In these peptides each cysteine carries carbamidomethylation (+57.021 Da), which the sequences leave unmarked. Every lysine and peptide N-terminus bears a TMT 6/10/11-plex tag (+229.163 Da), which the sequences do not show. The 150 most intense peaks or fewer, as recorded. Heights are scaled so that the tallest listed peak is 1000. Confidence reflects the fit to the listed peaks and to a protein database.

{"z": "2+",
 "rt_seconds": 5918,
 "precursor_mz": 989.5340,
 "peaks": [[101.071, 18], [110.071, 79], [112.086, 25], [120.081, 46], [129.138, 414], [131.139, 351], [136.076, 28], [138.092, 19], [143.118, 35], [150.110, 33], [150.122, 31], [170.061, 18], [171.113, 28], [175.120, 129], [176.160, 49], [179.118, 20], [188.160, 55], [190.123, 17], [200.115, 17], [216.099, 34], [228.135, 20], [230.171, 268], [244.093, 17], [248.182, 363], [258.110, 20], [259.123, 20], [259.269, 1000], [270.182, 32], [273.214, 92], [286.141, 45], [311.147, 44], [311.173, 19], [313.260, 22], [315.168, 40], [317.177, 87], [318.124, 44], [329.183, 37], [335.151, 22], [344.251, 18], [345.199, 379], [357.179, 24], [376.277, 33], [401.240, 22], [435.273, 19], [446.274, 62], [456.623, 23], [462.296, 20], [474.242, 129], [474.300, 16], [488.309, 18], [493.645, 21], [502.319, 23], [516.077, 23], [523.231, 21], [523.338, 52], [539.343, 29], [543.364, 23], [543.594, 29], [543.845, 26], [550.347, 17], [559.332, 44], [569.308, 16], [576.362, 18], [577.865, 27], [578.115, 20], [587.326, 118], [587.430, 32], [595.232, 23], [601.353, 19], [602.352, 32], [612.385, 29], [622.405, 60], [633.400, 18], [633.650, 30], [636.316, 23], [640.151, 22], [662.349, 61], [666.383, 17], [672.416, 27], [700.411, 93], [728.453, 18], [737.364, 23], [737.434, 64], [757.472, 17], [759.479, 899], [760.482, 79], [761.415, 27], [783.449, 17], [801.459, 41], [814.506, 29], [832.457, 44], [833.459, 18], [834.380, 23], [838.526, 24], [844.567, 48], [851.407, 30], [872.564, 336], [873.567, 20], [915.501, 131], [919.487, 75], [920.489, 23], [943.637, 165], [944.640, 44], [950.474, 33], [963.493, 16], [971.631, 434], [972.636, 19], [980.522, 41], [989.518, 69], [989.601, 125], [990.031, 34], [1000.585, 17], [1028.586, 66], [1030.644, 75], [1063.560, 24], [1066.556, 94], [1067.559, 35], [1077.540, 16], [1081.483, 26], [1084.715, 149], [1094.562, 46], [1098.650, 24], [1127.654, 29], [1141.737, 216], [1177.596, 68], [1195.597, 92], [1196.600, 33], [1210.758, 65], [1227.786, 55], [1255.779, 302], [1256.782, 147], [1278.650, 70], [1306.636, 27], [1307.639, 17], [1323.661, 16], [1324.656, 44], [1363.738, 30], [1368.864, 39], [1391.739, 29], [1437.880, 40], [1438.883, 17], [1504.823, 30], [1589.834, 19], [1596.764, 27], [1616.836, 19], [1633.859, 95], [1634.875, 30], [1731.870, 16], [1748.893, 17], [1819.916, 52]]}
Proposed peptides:
- N[Deamidated]ELITNLVNTLSTCR: 0.99
Modifications: deamidation on N1
Elemental formula: C80[13C]4H145N22[15N]O29S
Mass error: +6.6 ppm
Explained intensity: 28%
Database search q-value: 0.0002
Organism: Bacillus subtilis
Peak labels:
y1	175.120
y2	335.151
y4	523.231
y5	636.316
y6	737.364
y7	851.407
y8	950.474
y9	1063.560
y10	1177.596
y11	1278.650
y12	1391.739
y13	1504.823
y14	1633.859
b1	345.199
b2	474.242
b3	587.326
b4	700.411
b5	801.459
b6	915.501
b7	1028.586
b8	1127.654
y2-17	318.124
y7-17	834.380
y14-17	1616.836
b5-18	783.449
a3	559.332
a4	672.416
a7	1000.585
precursor-18^2	980.522
int ITN-18	311.173
int VNT	315.168
int ITN	329.183
imm(R-17)	112.086
tag ion	230.171
reporter	129.138
reporter	131.139
y14 iso1	1634.875

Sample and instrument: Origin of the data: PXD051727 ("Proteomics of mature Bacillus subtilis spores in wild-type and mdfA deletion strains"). In terms of species, the sample is from Bacillus subtilis PY79. The peptides come from proteins digested with trypsin. The mass spectrometer used for acquisition was Orbitrap Fusion.